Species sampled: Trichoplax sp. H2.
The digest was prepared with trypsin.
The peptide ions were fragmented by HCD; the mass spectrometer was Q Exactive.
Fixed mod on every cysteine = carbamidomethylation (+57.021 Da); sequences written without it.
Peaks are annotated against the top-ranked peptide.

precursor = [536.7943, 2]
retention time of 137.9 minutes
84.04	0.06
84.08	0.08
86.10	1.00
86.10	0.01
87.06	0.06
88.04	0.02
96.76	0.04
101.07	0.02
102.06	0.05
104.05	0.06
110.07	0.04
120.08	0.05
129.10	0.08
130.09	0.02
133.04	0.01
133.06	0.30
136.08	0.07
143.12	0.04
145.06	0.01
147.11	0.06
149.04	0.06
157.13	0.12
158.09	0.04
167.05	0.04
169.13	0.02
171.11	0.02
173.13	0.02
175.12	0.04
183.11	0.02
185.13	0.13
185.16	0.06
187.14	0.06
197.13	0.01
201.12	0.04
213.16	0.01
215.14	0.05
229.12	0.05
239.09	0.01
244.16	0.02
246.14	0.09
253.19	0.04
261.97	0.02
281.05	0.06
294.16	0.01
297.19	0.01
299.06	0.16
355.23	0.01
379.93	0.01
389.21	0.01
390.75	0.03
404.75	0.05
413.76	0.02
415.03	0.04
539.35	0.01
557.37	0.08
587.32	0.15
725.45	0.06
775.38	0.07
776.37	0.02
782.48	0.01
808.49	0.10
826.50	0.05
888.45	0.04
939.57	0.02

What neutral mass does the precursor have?
1071.574 Da, which is the difference m/z − 1.00728 multiplied by 2.

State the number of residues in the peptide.
11 residues long.

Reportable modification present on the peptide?
Nope.

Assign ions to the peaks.
y1	147.11
y4	389.21
y6	587.32
y6++	294.16
y8	775.38
y9	888.45
b2	185.13
b4	355.23
y1-H2O	129.10
y1-NH3	130.09
a2	157.13
int LG-CO	143.12
int LG	171.11
immonium Q-NH3	84.04
immonium K-NH3	84.08
immonium L/I	86.10
immonium Q	101.07
immonium M	104.05

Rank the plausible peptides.
- LALGMPTGQGK, secure

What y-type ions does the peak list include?
y1, y4, y6, y8 and y9.

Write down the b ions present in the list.
b2 and b4.

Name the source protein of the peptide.
PSP proline-rich domain-containing protein (TRIADDRAFT_20192, B3RJS6, Trichoplax adhaerens), residues 172 to 182.

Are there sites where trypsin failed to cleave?
None were missed.